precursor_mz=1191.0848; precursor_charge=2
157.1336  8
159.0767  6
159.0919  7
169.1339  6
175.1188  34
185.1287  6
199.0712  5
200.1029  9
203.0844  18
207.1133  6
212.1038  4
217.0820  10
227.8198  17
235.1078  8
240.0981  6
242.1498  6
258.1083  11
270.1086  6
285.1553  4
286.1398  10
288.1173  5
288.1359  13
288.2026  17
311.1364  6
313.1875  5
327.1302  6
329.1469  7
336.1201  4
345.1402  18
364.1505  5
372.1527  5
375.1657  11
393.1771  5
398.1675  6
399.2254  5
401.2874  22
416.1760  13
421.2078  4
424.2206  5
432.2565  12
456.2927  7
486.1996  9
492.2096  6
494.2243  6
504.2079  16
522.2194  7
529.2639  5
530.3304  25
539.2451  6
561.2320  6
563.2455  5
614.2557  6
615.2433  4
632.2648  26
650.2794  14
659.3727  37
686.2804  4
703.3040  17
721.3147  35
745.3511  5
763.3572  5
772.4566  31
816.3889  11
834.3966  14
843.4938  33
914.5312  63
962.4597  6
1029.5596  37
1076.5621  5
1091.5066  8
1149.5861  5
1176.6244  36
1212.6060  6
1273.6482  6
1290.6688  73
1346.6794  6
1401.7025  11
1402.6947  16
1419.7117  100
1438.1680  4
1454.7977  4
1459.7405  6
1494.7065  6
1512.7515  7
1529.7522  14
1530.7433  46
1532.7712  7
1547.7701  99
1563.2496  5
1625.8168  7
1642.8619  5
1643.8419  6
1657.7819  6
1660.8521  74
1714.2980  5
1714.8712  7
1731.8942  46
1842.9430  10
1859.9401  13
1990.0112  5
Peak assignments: {"1419.7117": "y12", "1547.7701": "y13", "1660.8521": "y14", "1290.6688": "y11", "914.5312": "y8", "1530.7433": "y13-NH3", "1731.8942": "y15", "1029.5596": "y9", "659.3727": "y5", "1176.6244": "y10", "721.3147": "b7", "175.1188": "y1", "843.4938": "y7", "772.4566": "y6", "632.2648": "b6-H2O", "530.3304": "y4", "401.2874": "y3", "345.1402": "internal SEQ", "288.2026": "y2", "703.3040": "b7-H2O", "504.2079": "b5-H2O", "1402.6947": "y12-NH3", "650.2794": "b6", "1529.7522": "y13-H2O", "834.3966": "b8", "288.1359": "b3-H2O", "1859.9401": "y16", "416.1760": "internal SEQA", "816.3889": "b8-H2O", "258.1083": "internal EQ", "375.1657": "b4-H2O", "1401.7025": "y12-H2O", "217.0820": "internal SE", "200.1029": "internal QA", "1091.5066": "b10", "157.1336": "internal AL-CO", "235.1078": "internal SF", "1714.8712": "y15-NH3", "329.1469": "internal EQA", "522.2194": "b5", "185.1287": "internal AL", "1643.8419": "y14-NH3", "1273.6482": "y11-NH3", "327.1302": "internal SEQ-H2O", "962.4597": "b9", "494.2243": "a5", "242.1498": "internal LQ", "492.2096": "internal FSEQ", "240.0981": "internal EQ-H2O", "311.1364": "internal EQA-H2O", "207.1133": "internal SF-CO", "159.0767": "b2", "393.1771": "b4", "364.1505": "internal FSE", "372.1527": "internal QEN", "313.1875": "internal QAL", "199.0712": "internal SE-H2O"}
Best match: ASFSEQALQENFDAAIEEILR
Confidence in the match: high, 99%
Formula: C104H161N27O37 | Precursor mass error: +0.2 ppm | Share of listed intensity explained: 81% | Backbone bonds with an ion: 18 of 20 | Precursor neutral mass: 2380.155 Da

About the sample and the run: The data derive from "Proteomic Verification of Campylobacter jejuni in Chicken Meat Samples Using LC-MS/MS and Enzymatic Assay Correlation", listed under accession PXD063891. Protease: trypsin. The data come from Orbitrap Exploris 240.